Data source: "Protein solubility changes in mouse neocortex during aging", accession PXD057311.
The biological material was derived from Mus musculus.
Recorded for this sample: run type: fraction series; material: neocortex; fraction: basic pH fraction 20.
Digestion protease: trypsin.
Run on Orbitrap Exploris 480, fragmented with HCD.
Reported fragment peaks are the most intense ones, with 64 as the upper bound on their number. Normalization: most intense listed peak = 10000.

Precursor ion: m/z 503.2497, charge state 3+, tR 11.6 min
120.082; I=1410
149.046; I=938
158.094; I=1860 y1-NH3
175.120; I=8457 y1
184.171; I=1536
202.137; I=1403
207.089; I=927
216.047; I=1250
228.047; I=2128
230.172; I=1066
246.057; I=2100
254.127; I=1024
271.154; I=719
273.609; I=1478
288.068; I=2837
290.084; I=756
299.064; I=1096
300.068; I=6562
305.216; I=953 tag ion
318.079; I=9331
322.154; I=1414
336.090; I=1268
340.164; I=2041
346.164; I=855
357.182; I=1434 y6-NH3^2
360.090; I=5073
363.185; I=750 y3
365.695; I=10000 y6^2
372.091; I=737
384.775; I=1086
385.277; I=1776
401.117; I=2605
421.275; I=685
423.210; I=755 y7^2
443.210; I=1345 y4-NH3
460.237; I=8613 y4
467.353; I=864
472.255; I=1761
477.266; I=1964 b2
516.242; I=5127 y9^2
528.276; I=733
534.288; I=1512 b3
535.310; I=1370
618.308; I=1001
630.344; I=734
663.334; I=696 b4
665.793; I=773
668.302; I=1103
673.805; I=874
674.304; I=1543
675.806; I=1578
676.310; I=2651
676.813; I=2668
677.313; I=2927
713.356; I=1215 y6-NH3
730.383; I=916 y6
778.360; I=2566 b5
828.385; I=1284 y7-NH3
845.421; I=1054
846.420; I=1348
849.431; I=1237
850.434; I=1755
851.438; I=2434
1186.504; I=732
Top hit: [TMTpro]-GDGEDNRPGMR
Confidence: 99%
Next best: none
Chemical formula: C53[13C]7H99N19[15N]2O22S
Monoisotopic mass: 1506.7170 Da
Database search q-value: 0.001
From protein: Muskelin (Mkln1, O89050)
Residues: 261-271
Stretches of unproven order: G1-D2, N6-R7, G9-M10